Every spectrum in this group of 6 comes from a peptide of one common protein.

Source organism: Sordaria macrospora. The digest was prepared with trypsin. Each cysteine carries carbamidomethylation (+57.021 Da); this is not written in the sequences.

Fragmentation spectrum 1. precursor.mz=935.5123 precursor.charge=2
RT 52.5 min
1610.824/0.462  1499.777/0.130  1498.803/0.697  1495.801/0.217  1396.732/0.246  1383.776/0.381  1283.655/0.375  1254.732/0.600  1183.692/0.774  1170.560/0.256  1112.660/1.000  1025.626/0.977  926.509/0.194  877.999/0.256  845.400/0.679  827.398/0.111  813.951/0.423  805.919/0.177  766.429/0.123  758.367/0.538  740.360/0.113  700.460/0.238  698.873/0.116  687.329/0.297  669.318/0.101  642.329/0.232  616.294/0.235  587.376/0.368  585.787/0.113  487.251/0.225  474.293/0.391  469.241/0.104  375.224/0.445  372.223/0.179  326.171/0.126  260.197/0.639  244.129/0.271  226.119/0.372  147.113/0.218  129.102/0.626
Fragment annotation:
147.113,y1 +K
260.197,y2 +L
375.224,y3 +D
474.293,y4 +V
587.376,y5 +I
700.460,y6 +I
1025.626,y9 +PEV
1112.660,y10 +S
1183.692,y11 +A
1254.732,y12 +A
1383.776,y13 +E
1498.803,y14 +D
813.951,y15^2 +K
877.999,y16^2 +K
244.129,b2 +DK
372.223,b3 +K
487.251,b4 +D
616.294,b5 +E
687.329,b6 +A
758.367,b7 +A
845.400,b8 +S
1170.560,b11 +PEV
585.787,b11^2
1283.655,b12 +I
642.329,b12^2
1396.732,b13 +I
698.873,b13^2
1495.801,b14 +V
1610.824,b15 +D
805.919,b15^2
129.102,y1-18
226.119,b2-18
469.241,b4-18
669.318,b6-18
740.360,b7-18
926.509,prec-18^2
326.171,internal-PEV
Suggested sequence: DKKDEAASPEVIIVDLK
Estimated confidence: 0.99

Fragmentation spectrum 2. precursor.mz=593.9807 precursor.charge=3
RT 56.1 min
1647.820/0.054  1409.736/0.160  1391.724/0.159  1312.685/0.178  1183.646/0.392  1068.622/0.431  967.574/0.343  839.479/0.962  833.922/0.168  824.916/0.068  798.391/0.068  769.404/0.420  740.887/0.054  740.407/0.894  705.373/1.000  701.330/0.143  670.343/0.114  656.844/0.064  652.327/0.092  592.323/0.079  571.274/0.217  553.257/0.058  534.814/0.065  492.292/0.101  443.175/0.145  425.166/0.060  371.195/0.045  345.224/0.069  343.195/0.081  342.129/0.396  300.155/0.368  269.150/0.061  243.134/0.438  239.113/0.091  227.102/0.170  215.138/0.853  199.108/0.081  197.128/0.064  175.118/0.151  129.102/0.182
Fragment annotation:
175.118,y1 +R
345.224,y3 +AV
492.292,y4 +F
740.407,y6 +FT
839.479,y7 +V
967.574,y8 +K
1068.622,y9 +T
534.814,y9^2
1183.646,y10 +D
592.323,y10^2
1312.685,y11 +E
656.844,y11^2
1409.736,y12 +P
705.373,y12^2
740.887,y13^2 +A
769.404,y14^2 +G
833.922,y15^2 +E
243.134,b2 +LE
300.155,b3 +G
371.195,b4 +A
1391.724,y12-18
824.916,y15-18^2
215.138,a2
343.195,a4
199.108,internal-PE-28
227.102,internal-PE
342.129,internal-PED
443.175,internal-PEDT
571.274,internal-PEDTK
670.343,internal-PEDTKV
Suggested sequence: LEGAPEDTKVFTFAVR
Estimated confidence: 0.99

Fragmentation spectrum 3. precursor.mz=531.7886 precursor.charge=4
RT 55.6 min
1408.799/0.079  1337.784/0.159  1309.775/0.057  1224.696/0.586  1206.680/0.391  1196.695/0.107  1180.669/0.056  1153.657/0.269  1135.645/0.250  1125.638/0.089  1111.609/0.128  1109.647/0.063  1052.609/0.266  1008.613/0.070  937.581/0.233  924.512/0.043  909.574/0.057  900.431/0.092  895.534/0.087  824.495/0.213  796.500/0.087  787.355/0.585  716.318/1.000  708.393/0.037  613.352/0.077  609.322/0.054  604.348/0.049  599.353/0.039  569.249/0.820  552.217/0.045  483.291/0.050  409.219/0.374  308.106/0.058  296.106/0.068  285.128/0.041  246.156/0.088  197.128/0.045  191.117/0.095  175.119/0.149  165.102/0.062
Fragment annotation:
175.119,y1 +R
246.156,y2 +A
409.219,y3 +Y
569.249,y4 +C
285.128,y4^2
716.318,y5 +F
787.355,y6 +A
900.431,y7 +L
824.495,b7
937.581,b8 +I
1052.609,b9 +D
1153.657,b10 +T
1224.696,b11 +A
1337.784,b12 +L
1135.645,b10-18
1206.680,b11-18
796.500,a7
1196.695,a11
1309.775,a12
197.128,internal-PV
308.106,internal-FC
Suggested sequence: KTLREPVIDTALAFCYAR
Estimated confidence: 0.99

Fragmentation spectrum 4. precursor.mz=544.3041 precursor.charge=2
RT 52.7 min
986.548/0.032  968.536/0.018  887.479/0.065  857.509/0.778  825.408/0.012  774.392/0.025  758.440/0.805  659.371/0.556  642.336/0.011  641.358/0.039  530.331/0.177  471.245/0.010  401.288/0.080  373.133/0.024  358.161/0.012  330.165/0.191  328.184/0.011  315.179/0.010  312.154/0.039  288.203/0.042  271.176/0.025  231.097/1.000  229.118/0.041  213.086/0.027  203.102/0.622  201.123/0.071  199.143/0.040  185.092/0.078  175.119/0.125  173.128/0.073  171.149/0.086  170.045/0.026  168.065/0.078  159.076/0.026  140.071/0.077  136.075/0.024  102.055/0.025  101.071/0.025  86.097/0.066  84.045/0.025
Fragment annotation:
175.119,y1 +R
288.203,y2 +L
401.288,y3 +L
530.331,y4 +E
659.371,y5 +E
758.440,y6 +V
857.509,y7 +V
986.548,y8 +E
231.097,b2 +TE
330.165,b3 +V
271.176,y2-17
641.358,y5-18
968.536,y8-18
213.086,b2-18
312.154,b3-18
203.102,a2
171.149,internal-VV-28
199.143,internal-VV
201.123,internal-EV-28
229.118,internal-EV
328.184,internal-EVV
358.161,internal-VEE
471.245,internal-VEEL
84.045,imm(E-18)
86.097,imm(L/I)
102.055,imm(E)
Suggested sequence: TEVVEELLR
Estimated confidence: 0.99

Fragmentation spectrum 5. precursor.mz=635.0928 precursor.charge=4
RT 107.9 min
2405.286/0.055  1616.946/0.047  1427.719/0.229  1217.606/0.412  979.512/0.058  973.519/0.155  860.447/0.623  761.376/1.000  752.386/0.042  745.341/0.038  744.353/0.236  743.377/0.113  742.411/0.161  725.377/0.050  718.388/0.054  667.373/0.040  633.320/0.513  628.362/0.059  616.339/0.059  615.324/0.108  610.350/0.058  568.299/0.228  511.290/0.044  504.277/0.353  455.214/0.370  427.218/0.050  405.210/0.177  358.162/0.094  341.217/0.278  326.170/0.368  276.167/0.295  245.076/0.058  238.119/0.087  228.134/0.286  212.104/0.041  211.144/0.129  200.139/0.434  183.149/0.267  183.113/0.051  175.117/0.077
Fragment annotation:
175.117,y1 +R
276.167,y2 +T
405.210,y3 +E
504.277,y4 +V
633.320,y5 +E
761.376,y6 +Q
860.447,y7 +V
973.519,y8 +L
1217.606,y10 +DE
1427.719,y12 +PI
228.134,b2 +NL
341.217,b3 +L
628.362,b6 +STV
742.411,b7 +N
743.377,y6-18
744.353,y6-17
2405.286,y22-18
511.290,b5-18
610.350,b6-18
725.377,b7-17
979.512,b10-18
200.139,a2
183.149,internal-IP-28
211.144,internal-IP
212.104,internal-NP
245.076,internal-DE
326.170,internal-PID
358.162,internal-IDE
455.214,internal-PIDE
568.299,internal-PIDEL
Suggested sequence: NLLSTVNPASIPIDELVQEVETR
Estimated confidence: 0.99

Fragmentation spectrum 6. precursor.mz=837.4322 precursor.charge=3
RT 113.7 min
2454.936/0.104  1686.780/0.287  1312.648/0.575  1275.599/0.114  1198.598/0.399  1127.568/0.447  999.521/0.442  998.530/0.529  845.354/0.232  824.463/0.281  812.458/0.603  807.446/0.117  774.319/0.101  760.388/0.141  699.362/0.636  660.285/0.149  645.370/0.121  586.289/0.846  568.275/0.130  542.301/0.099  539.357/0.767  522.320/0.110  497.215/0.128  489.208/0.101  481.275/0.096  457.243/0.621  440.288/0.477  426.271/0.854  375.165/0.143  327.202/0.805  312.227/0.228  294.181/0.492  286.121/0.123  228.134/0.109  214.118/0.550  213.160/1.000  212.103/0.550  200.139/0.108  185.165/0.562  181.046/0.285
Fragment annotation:
294.181,y2 +FK
457.243,y3 +Y
586.289,y4 +E
699.362,y5 +I
812.458,y6 +L
998.530,y7 +W
1127.568,y8 +E
1198.598,y9 +A
213.160,b2 +VI
312.227,b3 +V
426.271,b4 +N
539.357,b5 +I
824.463,b8 +PGM
1312.648,b12
568.275,y4-18
522.320,b5-17
807.446,b8-17
185.165,a2
200.139,internal-NI-28
212.103,internal-PN
214.118,internal-VN
228.134,internal-NI
286.121,internal-PGM
327.202,internal-IVN
375.165,internal-PNY
440.288,internal-IVNI
489.208,internal-PNYN
497.215,internal-PGMPN
Suggested sequence: VIVNIPGMPNYNAEWLIEYFK
Estimated confidence: 0.99

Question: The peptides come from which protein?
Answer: Clathrin heavy chain (SMACR_05963, A0A8S8ZQY1).